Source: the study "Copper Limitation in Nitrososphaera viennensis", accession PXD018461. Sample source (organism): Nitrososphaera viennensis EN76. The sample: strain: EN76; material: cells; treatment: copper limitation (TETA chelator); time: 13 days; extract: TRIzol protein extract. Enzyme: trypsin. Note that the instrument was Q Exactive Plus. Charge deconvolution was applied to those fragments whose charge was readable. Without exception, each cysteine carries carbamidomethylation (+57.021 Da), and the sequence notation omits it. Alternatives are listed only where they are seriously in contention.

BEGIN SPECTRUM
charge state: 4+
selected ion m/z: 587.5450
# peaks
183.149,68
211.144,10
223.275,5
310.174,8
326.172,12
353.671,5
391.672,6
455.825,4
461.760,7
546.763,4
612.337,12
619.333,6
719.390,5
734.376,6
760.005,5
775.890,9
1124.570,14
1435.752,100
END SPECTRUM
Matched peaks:
  1124.570 y9
  310.174 y2
  461.760 y7++
  391.672 b6++
  619.333 y10++
Possible peptides: {"HQRDNMVGATLSDSLRQQYK": "high"}
Elemental formula: C97H159N33O33S | Error: +0.4 ppm | Matched intensity: 14% | Cleavages seen: 5 of 19 | Protein match: Large ribosomal subunit protein uL24 (rpl24p, A0A060HGH2) | Position in protein: 13-32